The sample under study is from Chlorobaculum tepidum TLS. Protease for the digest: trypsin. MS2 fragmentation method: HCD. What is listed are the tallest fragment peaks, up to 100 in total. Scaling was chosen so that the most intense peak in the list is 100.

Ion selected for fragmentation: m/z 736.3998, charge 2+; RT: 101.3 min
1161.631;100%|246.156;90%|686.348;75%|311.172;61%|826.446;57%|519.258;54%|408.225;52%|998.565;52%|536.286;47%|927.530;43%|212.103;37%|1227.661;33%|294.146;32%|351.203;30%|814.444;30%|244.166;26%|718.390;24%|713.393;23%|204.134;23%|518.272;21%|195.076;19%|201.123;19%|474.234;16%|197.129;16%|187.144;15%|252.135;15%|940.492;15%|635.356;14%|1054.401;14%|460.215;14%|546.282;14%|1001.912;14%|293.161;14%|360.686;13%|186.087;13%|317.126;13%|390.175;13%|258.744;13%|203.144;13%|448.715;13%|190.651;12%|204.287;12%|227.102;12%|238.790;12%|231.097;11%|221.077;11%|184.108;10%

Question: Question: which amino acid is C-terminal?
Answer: Arginine, written R.

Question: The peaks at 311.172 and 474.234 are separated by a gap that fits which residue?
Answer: For a gap of 163.062, the match is tyrosine (Y), with residue mass 163.063.

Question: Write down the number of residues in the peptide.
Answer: Its length is 13 residues.

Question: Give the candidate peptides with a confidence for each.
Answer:
* NPVYALKPDLDAR, near certain

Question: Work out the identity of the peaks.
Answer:
184.108: a_2
195.076: b_2-NH3
197.129: int PV
212.103: b_2
246.156: y_2
293.161: b_3-H2O
294.146: b_3-NH3
311.172: b_3
474.234: b_4
686.348: y_6
814.444: y_7
927.530: y_8
998.565: y_9
1161.631: y_10

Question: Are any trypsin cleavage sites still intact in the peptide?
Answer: None present.

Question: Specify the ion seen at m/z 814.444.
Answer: It is y_7 at m/z 814.444: the last 7 residues (KPDLDAR), charge 1+.

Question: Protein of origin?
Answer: DsrH protein (dsrH, Q8KE35), residues 56 to 68.